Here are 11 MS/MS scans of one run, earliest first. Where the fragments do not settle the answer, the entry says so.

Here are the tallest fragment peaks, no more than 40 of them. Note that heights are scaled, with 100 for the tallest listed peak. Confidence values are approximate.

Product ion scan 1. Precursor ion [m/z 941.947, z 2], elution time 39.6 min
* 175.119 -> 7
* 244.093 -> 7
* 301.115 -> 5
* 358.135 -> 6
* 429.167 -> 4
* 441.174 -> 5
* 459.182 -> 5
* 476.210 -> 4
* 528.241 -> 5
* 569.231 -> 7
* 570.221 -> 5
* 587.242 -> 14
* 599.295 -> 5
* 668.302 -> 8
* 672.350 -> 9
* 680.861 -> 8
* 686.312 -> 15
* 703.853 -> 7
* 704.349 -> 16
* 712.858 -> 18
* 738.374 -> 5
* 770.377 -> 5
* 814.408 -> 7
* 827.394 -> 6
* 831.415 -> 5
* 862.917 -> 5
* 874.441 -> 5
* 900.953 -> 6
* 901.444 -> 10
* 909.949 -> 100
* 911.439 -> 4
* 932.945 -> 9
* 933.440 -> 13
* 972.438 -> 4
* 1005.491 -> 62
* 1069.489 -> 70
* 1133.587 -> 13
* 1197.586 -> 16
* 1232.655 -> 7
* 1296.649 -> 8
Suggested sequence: ASAGGN[Deamidated]QVKPGFQM[Oxidation]GGGFR
Confidence: 98%
Lower-ranked matches: none close
Elemental formula: C80H123N25O26S
Monoisotopic mass: 1881.8792 Da
Protein match: Manganese stabilising protein (PsbO, D8LG03)
Species: Ectocarpus siliculosus
Fragment assignments: 909.949 parent-CH4SO++, 1069.489 y10+, 1005.491 y10-CH4SO+, 712.858 y13++, 704.349 y13-NH3++, 1197.586 y11+, 686.312 b8+, 587.242 b7+, 1133.587 y11-CH4SO+, 933.440 parent-NH3++, 932.945 parent-H2O++, 680.861 y13-CH4SO++, 668.302 b8-H2O+, 1296.649 y12+, 1232.655 y12-CH4SO+, 569.231 b7-H2O+, 244.093 N[Deamidated]Q internal, 175.119 y1+, 814.408 b9+, 358.135 GGN[Deamidated]Q internal, 827.394 y16++, 862.917 y17++, 599.295 y11++, 459.182 b6+, 570.221 b7-NH3+, 770.377 y14++, 441.174 b6-H2O+, 738.374 y14-CH4SO++, 301.115 GN[Deamidated]Q internal, 972.438 y9+

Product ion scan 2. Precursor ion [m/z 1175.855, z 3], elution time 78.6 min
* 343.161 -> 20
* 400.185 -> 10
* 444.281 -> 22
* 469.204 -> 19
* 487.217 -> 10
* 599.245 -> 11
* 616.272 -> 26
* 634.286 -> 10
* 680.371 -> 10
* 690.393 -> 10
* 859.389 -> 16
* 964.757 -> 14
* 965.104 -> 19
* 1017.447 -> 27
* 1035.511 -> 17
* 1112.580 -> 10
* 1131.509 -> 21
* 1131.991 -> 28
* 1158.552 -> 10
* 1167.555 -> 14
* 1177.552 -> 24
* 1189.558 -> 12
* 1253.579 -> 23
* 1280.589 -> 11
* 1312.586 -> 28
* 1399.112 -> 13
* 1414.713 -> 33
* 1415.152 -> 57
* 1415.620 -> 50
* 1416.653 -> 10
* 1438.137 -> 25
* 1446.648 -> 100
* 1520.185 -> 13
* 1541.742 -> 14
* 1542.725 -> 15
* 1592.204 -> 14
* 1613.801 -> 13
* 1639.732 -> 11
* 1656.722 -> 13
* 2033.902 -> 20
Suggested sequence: NVEGSFPGDFTLGGNPFGSSW[Trp->Kynurenin]DAM[Oxidation]SEETQASKR
Confidence: 35%
Lower-ranked matches: none of these, 65%
Fragment assignments: 1446.648 y27++, 1017.447 y18++, 616.272 b6-H2O+, 1438.137 y27-NH3++, 1253.579 y11+, 1131.509 y21++, 343.161 b3+, 2033.902 y18+, 469.204 b5-H2O+, 1035.511 y9+, 1592.204 y30++, 1656.722 y31++, 1520.185 y28++, 634.286 b6+, 487.217 b5+, 400.185 b4+, 690.393 y6+

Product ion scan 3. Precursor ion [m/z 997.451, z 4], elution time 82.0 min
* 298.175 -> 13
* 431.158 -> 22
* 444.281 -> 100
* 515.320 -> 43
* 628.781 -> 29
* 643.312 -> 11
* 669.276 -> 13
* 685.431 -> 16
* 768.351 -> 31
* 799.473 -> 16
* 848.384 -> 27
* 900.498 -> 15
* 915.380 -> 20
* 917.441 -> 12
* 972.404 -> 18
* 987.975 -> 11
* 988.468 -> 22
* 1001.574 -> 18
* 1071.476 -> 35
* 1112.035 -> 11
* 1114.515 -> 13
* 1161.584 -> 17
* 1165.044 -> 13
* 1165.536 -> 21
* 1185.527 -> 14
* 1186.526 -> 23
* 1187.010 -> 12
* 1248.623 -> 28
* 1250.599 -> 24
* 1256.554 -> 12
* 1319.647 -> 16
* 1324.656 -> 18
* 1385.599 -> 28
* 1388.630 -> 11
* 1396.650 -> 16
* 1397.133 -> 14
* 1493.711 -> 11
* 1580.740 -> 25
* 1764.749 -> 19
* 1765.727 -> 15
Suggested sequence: DDSHTIVM[Oxidation]GVNAETYDPSMDLVSC[Propionamide]ASC[Carbamidomethyl]TTNGLAPTVK
Confidence: 90%
Lower-ranked matches: none close
Elemental formula: C164H264N44O63S4
Monoisotopic mass: 3985.7690 Da
Protein match: Glyceraldehyde-3-phosphate dehydrogenase (GAP, D7FSU9)
Species: Ectocarpus siliculosus
Fragment assignments: 444.281 y4+, 515.320 y5+, 1071.476 b10+, 768.351 b7+, 628.781 b12++, 1385.599 b13+, 1248.623 y12+, 1580.740 y15+, 431.158 DPSM internal, 915.380 b8+, 1764.749 b16+, 1001.574 y10+, 972.404 b9+, 1161.584 y11+, 685.431 y7+, 1319.647 y13+, 799.473 y8+, 900.498 y9+, 1185.527 b11+, 298.175 PTV internal, 669.276 b6+, 1256.554 b12+, 643.312 PSMDLV internal, 1112.035 y21++, 1493.711 y14+

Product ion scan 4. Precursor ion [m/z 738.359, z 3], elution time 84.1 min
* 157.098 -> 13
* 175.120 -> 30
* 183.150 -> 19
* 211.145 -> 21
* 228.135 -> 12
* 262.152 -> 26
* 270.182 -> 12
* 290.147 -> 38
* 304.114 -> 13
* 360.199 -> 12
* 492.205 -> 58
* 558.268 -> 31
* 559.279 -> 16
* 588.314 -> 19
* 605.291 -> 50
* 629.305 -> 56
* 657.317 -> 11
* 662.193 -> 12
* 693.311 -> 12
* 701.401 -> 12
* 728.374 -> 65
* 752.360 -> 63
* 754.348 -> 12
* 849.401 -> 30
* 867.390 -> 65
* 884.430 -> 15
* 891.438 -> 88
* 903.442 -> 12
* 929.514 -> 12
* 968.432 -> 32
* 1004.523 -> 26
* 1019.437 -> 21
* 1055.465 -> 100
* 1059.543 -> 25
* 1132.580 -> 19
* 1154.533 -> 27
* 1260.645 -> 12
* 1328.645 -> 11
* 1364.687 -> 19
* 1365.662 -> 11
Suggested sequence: GVIGYTEEPLVSTDFISDS[Formyl]R
Confidence: 65%
Lower-ranked matches: GVIGYTEEPLVSTDFIS[Formyl]DSR, 20%
Protein match: Glyceraldehyde-3-phosphate dehydrogenase (GAP, D7FSU9)
Species: Ectocarpus siliculosus
Fragment assignments for the leading candidate: 1055.465 y9+, 867.390 y7+, 752.360 y6+, 492.205 y4+, 605.291 y5+, 290.147 y2+, 968.432 y8+, 849.401 b8+, 175.120 y1+, 1154.533 y10+, 1059.543 b10+, 211.145 PL internal, 1364.687 y12+, 183.150 PL-CO internal, 157.098 b2+, 304.114 STD internal, 270.182 b3+

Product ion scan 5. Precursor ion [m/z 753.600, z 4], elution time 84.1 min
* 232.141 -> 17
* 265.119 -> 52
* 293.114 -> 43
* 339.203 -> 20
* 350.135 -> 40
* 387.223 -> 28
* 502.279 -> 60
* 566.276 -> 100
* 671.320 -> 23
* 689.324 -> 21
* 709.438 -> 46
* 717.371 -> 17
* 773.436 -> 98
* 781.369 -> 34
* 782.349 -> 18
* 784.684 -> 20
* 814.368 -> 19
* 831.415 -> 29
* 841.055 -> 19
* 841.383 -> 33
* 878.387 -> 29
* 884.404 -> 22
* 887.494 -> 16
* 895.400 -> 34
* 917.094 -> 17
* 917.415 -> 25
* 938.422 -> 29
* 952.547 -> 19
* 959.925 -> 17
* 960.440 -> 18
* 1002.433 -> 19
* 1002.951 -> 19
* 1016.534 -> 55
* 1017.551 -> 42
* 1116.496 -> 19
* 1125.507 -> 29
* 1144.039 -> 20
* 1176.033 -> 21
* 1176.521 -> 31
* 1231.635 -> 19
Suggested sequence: VVYEGLTGGLDFLKDDENINSQPFM[Oxidation]R with a calcium ion in place of two protons (+37.947 Da); the site is not settled
Confidence: 35%
Lower-ranked matches: none of these, 65%
Fragment assignments: 566.276 y4+, 502.279 y4-CH4SO+, 350.135 YEG internal, 781.369 y6+, 895.400 y7+, 841.383 y22+++ isotope, 831.415 y7-CH4SO+, 938.422 y24+++, 1125.507 y19++, 878.387 y7-NH3+, 1176.033 y20++, 1002.433 b18++, 841.055 y22+++, 1116.496 y19-H2O++, 717.371 y6-CH4SO+

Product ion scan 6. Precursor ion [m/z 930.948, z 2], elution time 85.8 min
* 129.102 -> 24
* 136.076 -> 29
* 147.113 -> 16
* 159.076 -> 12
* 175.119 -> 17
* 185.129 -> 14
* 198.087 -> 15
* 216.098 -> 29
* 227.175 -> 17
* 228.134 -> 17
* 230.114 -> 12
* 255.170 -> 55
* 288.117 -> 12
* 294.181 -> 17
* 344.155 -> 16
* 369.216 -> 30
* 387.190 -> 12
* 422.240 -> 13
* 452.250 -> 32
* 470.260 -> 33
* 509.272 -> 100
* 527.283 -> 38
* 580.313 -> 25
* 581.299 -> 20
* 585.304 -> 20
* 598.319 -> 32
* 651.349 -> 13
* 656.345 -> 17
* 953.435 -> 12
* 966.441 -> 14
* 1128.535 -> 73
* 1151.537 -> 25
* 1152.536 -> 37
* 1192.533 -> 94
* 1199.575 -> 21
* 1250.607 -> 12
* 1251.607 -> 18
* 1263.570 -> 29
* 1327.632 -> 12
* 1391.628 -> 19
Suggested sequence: [Formyl]-LINTGAAPEYM[Oxidation]AYQFK
Confidence: 85%
Lower-ranked matches: none of these, 15%
Elemental formula: C85H125N19O26S
Monoisotopic mass: 1859.8764 Da
Protein match: Glyceraldehyde-3-phosphate dehydrogenase (GAP, D7FSU9)
Species: Ectocarpus siliculosus
Fragment assignments: 509.272 b5-H2O+, 1192.533 y9+, 1128.535 y9-CH4SO+, 255.170 b2+, 527.283 b5+, 470.260 b4+, 452.250 b4-H2O+, 598.319 b6+, 369.216 b3+, 216.098 NT internal, 1263.570 y10+, 136.076 immonium Y, 580.313 b6-H2O+, 129.102 y1-H2O+, 1199.575 y10-CH4SO+, 581.299 b6-NH3+, 585.304 y4+, 1391.628 y12+, 227.175 a2+, 228.134 IN internal, 294.181 y2+, 656.345 y5+, 147.113 y1+, 344.155 NTGA internal, 198.087 NT-H2O internal, 966.441 y7+, 422.240 y3+, 651.349 b7-H2O+, 159.076 TG internal, 1327.632 y12-CH4SO+, 230.114 TGA internal

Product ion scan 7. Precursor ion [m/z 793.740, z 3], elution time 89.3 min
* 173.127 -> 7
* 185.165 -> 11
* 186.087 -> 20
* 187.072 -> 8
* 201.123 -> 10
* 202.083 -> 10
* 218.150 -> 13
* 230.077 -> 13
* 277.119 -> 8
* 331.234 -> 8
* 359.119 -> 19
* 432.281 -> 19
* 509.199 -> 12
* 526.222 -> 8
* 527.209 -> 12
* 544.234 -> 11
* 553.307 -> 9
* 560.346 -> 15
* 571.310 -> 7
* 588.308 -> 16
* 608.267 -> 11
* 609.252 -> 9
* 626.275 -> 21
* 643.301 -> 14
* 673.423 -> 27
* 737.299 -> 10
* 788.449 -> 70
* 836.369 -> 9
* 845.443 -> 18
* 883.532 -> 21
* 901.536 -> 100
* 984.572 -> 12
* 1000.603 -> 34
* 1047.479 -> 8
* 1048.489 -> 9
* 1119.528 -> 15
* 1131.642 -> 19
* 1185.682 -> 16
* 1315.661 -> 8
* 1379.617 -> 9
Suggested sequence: SNN[Deamidated]NIVTSSFEGQVIDIQTLAK
Confidence: 60%
Lower-ranked matches: SNNN[Deamidated]IVTSSFEGQVIDIQTLAK, 30%; SN[Deamidated]NNIVTSSFEGQVIDIQTLAK, 5%
Protein match: Cytochrome f (petA, D1J7B1)
Species: Ectocarpus siliculosus
Fragment assignments for the leading candidate: 901.536 y8+, 788.449 y7+, 1000.603 y9+, 673.423 y6+, 883.532 y8-H2O+, 626.275 b6-NH3+, 186.087 GQ internal, 432.281 y4+, 1185.682 y11+, 560.346 y5+, 643.301 b6+, 230.077 NN[Deamidated] internal, 218.150 y2+, 527.209 b5-NH3+, 544.234 b5+, 202.083 b2+, 201.123 y2-NH3+, 1048.489 b10-H2O+ isotope, 1379.617 b13+, 1047.479 b10-H2O+, 187.072 EG internal, 526.222 b5-H2O+, 277.119 FE internal, 331.234 y3+

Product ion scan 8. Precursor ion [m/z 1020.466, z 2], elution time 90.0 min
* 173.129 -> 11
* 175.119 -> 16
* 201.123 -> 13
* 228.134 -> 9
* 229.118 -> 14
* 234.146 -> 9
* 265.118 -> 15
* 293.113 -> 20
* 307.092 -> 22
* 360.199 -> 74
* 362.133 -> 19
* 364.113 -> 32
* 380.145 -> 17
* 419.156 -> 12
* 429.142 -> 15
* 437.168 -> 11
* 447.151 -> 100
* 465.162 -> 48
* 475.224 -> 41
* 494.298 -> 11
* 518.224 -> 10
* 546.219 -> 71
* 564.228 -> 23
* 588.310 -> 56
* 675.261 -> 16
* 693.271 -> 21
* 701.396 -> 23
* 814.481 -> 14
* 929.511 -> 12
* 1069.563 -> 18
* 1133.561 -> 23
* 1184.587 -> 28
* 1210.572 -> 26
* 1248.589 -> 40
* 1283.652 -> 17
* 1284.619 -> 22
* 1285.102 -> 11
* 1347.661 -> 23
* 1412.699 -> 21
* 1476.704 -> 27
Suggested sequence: [Formyl]-YDGTVEVDGM[Oxidation]DLILDGQR
Confidence: 90%
Lower-ranked matches: none close
Elemental formula: C85H134N22O34S
Monoisotopic mass: 2038.9154 Da
Protein match: Glyceraldehyde-3-phosphate dehydrogenase (GAP, D7FSU9)
Species: Ectocarpus siliculosus
Fragment assignments: 447.151 b4-H2O+, 360.199 y3+, 546.219 b5-H2O+, 588.310 y5+, 465.162 b4+, 475.224 y4+, 1248.589 y11+, 364.113 b3+, 1184.587 y11-CH4SO+, 1476.704 y13+, 564.228 b5+, 701.396 y6+, 1133.561 y10+, 1347.661 y12+, 307.092 b2+, 693.271 b6+, 1412.699 y13-CH4SO+, 1069.563 y10-CH4SO+, 1283.652 y12-CH4SO+, 175.119 y1+, 675.261 b6-H2O+, 814.481 y7+, 229.118 VE internal, 201.123 TV internal, 929.511 y8+, 437.168 a4+, 173.129 TV-CO internal

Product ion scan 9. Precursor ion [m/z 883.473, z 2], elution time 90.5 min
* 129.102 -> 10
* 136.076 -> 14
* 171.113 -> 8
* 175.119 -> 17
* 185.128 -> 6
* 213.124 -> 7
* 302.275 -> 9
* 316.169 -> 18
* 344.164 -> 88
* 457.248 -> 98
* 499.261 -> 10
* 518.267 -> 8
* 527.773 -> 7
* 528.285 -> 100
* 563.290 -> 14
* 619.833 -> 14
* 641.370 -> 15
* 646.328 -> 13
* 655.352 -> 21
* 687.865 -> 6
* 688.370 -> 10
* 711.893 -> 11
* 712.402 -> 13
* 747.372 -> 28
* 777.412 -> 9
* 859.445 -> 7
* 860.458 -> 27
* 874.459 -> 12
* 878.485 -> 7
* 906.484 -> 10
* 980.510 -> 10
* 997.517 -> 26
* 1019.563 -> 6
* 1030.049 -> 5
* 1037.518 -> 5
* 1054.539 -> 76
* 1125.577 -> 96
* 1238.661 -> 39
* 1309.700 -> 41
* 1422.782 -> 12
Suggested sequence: [Formyl]-IAMLAIAGHLTQQNTR
Confidence: 90%
Lower-ranked matches: none close
Elemental formula: C75H128N24O23S
Monoisotopic mass: 1764.9305 Da
Fragment assignments: 528.285 b5+, 457.248 b4+, 1125.577 y10+, 344.164 b3+, 1054.539 y9+, 1309.700 y12+, 1238.661 y11+, 747.372 y6+, 860.458 y7+, 997.517 y8+, 655.352 y12++, 316.169 a3+, 175.119 y1+, 641.370 b6+, 563.290 y10++, 619.833 y11++, 646.328 y5+, 712.402 b7+, 874.459 parent-H2O++, 1422.782 y13+, 711.893 y13++, 499.261 y8++, 906.484 b9+, 777.412 y14++, 518.267 y4+, 527.773 y9++, 213.124 b2+, 185.128 a2+, 1019.563 b10+, 1037.518 y9-NH3+

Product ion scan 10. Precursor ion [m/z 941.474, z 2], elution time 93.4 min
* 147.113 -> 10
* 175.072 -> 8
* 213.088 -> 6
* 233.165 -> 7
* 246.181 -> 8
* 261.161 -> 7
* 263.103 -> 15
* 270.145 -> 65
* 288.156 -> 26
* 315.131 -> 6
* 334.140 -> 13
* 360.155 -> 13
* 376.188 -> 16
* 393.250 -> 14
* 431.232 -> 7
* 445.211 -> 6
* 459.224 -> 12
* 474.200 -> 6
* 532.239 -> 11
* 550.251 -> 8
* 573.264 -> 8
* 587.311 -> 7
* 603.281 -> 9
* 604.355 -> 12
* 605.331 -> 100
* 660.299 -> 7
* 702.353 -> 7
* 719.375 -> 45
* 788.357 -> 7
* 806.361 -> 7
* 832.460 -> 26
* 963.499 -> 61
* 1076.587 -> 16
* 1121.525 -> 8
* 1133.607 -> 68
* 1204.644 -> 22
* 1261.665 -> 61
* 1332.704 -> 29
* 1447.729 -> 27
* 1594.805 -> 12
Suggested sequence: SSIFDAGAGIMLNPN[Deamidated]FVK
Confidence: 98%
Lower-ranked matches: none close
Elemental formula: C85H132N20O26S
Monoisotopic mass: 1880.9342 Da
Protein match: Glyceraldehyde-3-phosphate dehydrogenase (GAP, D7FSU9)
Species: Ectocarpus siliculosus
Fragment assignments: 605.331 y5+, 1133.607 y10+, 270.145 b3-H2O+, 1261.665 y12+, 963.499 y8+, 719.375 y6+, 1332.704 y13+, 1447.729 y14+, 832.460 y7+, 288.156 b3+, 1204.644 y11+, 1076.587 y9+, 376.188 IFD internal, 263.103 FD internal, 393.250 y3+, 360.155 PN[Deamidated]F internal, 334.140 FDA internal, 1594.805 y15+, 459.224 PN[Deamidated]FV internal, 532.239 b5-H2O+, 147.113 y1+, 603.281 b6-H2O+, 550.251 b5+, 246.181 y2+, 175.072 b2+, 233.165 IF-CO internal, 788.357 b9-H2O+, 702.353 y6-NH3+, 261.161 IF internal, 660.299 b7-H2O+, 315.131 DAGA internal, 213.088 PN[Deamidated] internal, 474.200 NPN[Deamidated]F internal

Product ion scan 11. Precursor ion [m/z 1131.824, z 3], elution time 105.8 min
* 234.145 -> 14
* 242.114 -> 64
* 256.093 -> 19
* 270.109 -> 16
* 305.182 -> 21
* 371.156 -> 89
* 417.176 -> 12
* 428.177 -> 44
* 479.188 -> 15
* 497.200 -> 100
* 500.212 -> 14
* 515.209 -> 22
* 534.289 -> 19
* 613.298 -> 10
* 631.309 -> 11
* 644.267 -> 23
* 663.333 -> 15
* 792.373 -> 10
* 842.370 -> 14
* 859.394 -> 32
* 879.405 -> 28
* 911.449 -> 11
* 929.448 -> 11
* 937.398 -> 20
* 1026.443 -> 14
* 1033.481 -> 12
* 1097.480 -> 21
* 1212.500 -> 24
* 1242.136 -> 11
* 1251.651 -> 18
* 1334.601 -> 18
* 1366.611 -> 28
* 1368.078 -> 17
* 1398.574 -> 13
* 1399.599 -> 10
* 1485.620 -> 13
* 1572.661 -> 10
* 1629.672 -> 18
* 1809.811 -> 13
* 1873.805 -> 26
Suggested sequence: [Formyl]-NVEGSFPGDFTLGGNPFGSSWDAM[Oxidation]SEETQASK
Confidence: 90%
Lower-ranked matches: none close
Elemental formula: C146H209N37O55S
Monoisotopic mass: 3392.4415 Da
Fragment assignments: 497.200 b5-H2O+, 371.156 b3+, 242.114 b2+, 428.177 b4+, 879.405 y8+, 1873.805 y17+, 1212.500 y11+, 644.267 b6-H2O+, 515.209 b5+, 1097.480 y10+, 305.182 y3+, 937.398 y17++, 534.289 y5+, 1629.672 y15+, 270.109 PGD internal, 663.333 y6+, 234.145 y2+, 1026.443 y9+, 1485.620 y13+, 1398.574 y12+, 417.176 FPGD internal, 1033.481 y10-CH4SO+, 631.309 PGDFTL internal, 1572.661 y14+, 792.373 y7+

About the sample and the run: Source organism: Ectocarpus siliculosus. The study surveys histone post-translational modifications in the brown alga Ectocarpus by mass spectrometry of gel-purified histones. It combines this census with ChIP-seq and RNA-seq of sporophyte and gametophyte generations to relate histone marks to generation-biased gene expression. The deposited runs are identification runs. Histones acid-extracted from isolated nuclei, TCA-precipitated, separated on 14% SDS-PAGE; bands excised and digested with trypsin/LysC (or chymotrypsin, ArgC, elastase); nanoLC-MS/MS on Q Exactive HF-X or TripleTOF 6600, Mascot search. Experimental condition: strain: Ec32; material: histones from isolated nuclei; extract: acid-extracted histones, SDS-PAGE gel band, protease digest. The sample was digested using trypsin. The instrument in this experiment was Q Exactive HF-X; ions were fragmented by HCD.